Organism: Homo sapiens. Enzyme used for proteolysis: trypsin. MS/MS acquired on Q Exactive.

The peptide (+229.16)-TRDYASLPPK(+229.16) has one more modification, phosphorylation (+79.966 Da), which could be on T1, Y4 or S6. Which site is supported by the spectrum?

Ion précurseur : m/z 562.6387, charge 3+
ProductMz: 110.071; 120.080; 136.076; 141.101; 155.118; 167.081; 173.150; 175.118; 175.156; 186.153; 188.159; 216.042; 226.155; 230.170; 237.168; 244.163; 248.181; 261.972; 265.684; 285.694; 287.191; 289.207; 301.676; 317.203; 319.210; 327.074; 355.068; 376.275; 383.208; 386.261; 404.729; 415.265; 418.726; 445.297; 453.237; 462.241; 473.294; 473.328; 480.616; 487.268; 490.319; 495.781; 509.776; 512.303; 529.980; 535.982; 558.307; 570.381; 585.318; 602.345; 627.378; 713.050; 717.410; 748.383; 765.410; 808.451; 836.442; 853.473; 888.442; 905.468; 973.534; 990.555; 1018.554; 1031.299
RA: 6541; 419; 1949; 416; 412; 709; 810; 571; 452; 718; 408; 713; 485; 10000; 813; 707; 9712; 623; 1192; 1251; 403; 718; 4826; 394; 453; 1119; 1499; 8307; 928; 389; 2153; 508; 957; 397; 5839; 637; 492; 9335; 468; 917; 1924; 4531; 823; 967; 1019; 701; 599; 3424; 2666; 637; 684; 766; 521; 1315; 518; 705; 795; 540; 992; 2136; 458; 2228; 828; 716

The modification is located at S6, i.e. (+229.16)-TRDYAS(+79.97)LPPK(+229.16). The signal assigned to b4++ at 383.208, b5++ at 418.726 and b5 at 836.442 is compatible with S6 and not with Y4. The site that agrees with b3++ at 301.676, b4++ at 383.208 and b5++ at 418.726 is S6 and not T1.

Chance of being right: 99%
Identified fragments: 136.076 [imm Y] | 230.170 [whole tag] | 237.168 [y2++] | 244.163 [b2++] | 285.694 [y3++] | 301.676 [b3++] | 376.275 [y1] | 383.208 [b4++] | 418.726 [b5++] | 453.237 [b6-H3PO4++] | 473.328 [y2] | 509.776 [b7-H3PO4++] | 529.980 [parent-H3PO4+++] | 558.307 [b8-H3PO4++] | 570.381 [y3] | 585.318 [b3-NH3] | 602.345 [b3] | 748.383 [b4-NH3] | 765.410 [b4] | 808.451 [a5] | 836.442 [b5] | 905.468 [b6-H3PO4] | 1018.554 [b7-H3PO4]